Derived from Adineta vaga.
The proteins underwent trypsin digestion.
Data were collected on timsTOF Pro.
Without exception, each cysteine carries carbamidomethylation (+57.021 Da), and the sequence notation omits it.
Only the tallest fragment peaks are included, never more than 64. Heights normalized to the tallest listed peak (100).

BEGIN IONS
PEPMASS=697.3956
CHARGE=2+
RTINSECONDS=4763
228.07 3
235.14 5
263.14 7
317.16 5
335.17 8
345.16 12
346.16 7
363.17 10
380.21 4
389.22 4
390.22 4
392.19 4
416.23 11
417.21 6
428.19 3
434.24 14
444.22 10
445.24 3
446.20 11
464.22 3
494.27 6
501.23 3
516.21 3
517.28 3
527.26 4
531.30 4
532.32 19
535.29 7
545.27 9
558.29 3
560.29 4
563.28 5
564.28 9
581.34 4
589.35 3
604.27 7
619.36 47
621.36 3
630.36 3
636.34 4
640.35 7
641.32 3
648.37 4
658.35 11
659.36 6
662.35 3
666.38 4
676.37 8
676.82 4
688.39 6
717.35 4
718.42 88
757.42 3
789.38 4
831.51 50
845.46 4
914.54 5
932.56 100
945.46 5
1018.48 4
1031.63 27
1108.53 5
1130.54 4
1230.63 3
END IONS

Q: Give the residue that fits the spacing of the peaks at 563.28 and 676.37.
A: A difference of 113.09 is observed; it matches leucine or isoleucine (L/I), residue mass 113.08.

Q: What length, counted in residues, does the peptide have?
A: Length: 13 residues.

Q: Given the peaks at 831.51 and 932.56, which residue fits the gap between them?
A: A difference of 101.05 is observed; it matches threonine (T), residue mass 101.05.

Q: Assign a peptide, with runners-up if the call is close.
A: GGTFVTIVSPIFR - firm

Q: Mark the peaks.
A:
335.17: a4
345.16: b4-H2O
363.17: b4
444.22: b5-H2O
445.24: int. SPIF
532.32: y4
535.29: a6
545.27: b6-H2O
563.28: b6
619.36: y5
648.37: a7
658.35: b7-H2O
676.37: b7
688.39: prec-H2O^2+
718.42: y6
757.42: b8-H2O
831.51: y7
914.54: y8-H2O
932.56: y8
1031.63: y9

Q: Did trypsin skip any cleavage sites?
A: No.